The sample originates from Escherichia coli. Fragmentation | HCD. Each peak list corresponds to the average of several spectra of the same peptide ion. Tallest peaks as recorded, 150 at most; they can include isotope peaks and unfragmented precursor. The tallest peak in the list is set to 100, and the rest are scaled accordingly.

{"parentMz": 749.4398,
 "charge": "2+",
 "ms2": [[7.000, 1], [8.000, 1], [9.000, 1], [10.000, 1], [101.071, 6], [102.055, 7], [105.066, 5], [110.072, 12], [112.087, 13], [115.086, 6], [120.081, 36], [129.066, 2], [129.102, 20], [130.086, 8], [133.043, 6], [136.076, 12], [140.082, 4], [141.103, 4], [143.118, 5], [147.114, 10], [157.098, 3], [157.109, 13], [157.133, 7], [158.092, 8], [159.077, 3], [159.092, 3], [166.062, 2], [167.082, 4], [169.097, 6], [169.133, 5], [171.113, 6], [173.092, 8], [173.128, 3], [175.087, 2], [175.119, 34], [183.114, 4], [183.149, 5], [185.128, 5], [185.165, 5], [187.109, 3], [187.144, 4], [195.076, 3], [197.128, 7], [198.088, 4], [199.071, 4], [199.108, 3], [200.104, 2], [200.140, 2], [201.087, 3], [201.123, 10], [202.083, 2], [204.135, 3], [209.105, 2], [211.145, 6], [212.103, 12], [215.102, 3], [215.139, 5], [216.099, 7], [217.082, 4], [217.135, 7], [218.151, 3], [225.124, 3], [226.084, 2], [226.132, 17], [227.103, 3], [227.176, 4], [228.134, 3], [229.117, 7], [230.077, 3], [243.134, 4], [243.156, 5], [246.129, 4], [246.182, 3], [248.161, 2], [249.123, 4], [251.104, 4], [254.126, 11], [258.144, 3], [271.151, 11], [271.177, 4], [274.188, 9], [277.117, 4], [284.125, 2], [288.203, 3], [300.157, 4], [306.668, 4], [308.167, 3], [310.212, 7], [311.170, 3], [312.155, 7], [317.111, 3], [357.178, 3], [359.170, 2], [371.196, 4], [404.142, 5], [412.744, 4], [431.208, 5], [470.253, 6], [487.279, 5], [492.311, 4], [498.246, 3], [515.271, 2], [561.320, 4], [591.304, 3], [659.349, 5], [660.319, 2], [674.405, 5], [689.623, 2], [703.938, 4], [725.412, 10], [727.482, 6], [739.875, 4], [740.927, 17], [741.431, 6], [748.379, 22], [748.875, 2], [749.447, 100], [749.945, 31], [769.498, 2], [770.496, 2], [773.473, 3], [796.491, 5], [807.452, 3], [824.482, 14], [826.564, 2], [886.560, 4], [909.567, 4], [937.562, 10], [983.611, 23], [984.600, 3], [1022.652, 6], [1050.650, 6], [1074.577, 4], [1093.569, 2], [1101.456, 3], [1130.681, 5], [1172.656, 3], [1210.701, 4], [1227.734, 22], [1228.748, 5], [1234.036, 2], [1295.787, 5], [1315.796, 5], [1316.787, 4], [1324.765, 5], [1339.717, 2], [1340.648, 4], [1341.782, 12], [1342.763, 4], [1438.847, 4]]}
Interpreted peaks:
112.087: imm R-NH3
120.081: imm F
133.043: imm C(cam)
157.109: y1-H2O
158.092: y1-NH3
175.119: y1
243.156: a2
254.126: b2-NH3
271.151: b2
271.177: y2-NH3
288.203: y2
310.212: internal PLV
359.170: internal NPF
412.744: b7^2
431.208: y3-NH3
487.279: a4
492.311: y8^2
498.246: b4-NH3
515.271: b4
561.320: y4
674.405: y5
725.412: b6
740.927: parent-NH3^2
741.431: parent-NH3^2 13C
749.447: parent^2
749.945: parent^2 13C
773.473: y6
796.491: a7
807.452: b7-NH3
824.482: b7
886.560: y7
909.567: a8
937.562: b8
983.611: y8
984.600: y8 13C
1022.652: a9
1050.650: b9
1130.681: y9
1227.734: y10
1228.748: y10 13C
1341.782: y11
Proposed sequence: RNPFPLVLLC[Carbamidomethyl]LR
Confidence: very high
Other contenders: none in contention
Modifications: carbamidomethylation on C10
Chemical formula: C69H116N20O15S
Monoisotopic mass: 1496.8650 Da
Matched intensity: 48%
Backbone bonds with an ion: 11 of 11
Taxon: Escherichia coli